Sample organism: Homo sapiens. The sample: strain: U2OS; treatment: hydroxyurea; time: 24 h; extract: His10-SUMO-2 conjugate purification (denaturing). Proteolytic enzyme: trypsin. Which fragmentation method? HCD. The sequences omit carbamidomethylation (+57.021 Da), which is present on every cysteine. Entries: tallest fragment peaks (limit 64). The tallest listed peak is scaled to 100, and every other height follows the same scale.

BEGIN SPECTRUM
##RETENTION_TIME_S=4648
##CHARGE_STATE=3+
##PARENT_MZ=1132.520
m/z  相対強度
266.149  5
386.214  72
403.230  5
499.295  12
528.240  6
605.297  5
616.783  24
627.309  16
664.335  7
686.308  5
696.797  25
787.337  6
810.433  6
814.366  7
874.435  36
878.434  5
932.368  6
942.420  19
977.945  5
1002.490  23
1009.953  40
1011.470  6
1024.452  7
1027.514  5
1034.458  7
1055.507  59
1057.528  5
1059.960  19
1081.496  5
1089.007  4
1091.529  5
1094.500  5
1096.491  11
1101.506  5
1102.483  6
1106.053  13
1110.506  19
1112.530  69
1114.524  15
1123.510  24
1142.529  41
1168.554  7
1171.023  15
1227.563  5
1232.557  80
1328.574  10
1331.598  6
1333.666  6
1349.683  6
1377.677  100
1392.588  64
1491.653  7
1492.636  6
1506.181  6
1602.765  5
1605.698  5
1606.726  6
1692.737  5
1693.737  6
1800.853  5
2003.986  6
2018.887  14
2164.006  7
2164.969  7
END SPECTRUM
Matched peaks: 266.149 -> internal PPA, 386.214 -> y(3), 499.295 -> y(4), 528.240 -> internal PGATSN, 605.297 -> b(12)^2, 616.783 -> y(10)^2, 686.308 -> b(7), 696.797 -> y(11)^2, 810.433 -> y(7)-64, 814.366 -> b(8), 874.435 -> y(7), 942.420 -> b(9), 977.945 -> y(18)-64^2, 1002.490 -> b(21)^2, 1009.953 -> y(18)^2, 1027.514 -> a(10), 1034.458 -> y(8), 1055.507 -> b(10), 1112.530 -> b(11), 1142.529 -> y(21)^2, 1168.554 -> y(10)-64, 1171.023 -> y(22)^2, 1227.563 -> y(23)^2, 1232.557 -> y(10), 1349.683 -> a(14), 1377.677 -> b(14), 1392.588 -> y(11), 1491.653 -> y(12), 1605.698 -> y(13), 1692.737 -> y(14), 1693.737 -> y(14) iso1, 2003.986 -> b(21), 2018.887 -> y(18), 2164.006 -> b(22)
Candidate peptides: {"AGMAAHFQQLGPPAPGATSNVCPTCPMM[Oxidation]LPNR": 0.55, "AGMAAHFQQLGPPAPGATSNVCPTCPM[Oxidation]MLPNR": 0.40}
The fragments leave the site open.
Protein: Zinc finger protein 687 (ZNF687, Q8N1G0); Observed mass: 3394.538 Da